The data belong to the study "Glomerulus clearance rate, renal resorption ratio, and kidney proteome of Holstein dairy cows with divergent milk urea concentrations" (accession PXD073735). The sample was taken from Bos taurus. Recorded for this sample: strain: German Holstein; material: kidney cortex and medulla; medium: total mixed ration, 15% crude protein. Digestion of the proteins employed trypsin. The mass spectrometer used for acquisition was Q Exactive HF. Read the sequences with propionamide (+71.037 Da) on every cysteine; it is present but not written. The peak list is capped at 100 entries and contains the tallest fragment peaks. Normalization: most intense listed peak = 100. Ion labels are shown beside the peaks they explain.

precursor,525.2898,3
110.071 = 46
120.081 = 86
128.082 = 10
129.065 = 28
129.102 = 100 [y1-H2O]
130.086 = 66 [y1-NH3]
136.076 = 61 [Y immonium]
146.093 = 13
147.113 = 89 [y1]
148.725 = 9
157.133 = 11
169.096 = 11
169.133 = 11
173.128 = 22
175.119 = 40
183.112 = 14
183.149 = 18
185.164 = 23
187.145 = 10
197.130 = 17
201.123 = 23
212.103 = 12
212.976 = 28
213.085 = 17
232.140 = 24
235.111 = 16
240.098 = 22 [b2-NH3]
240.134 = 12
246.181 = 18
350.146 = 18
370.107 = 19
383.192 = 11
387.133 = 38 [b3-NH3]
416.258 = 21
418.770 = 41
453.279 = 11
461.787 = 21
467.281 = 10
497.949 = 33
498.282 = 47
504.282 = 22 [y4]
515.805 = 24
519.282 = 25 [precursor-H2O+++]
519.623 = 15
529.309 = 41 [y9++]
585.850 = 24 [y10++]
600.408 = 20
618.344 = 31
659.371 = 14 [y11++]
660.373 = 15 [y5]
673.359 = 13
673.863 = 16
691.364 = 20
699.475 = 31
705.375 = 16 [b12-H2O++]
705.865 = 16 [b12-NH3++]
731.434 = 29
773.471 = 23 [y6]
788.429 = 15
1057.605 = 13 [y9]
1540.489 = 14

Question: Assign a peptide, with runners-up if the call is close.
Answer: QQM[Oxidation]LGNLLRPPYK (99%)

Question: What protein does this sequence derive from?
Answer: Bifunctional coenzyme A synthase (COASY, E1BEL9), residues 337 to 349.

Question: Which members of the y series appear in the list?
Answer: y1, y4, y5, y6, y9, y10 and y11.

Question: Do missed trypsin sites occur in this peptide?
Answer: No missed sites.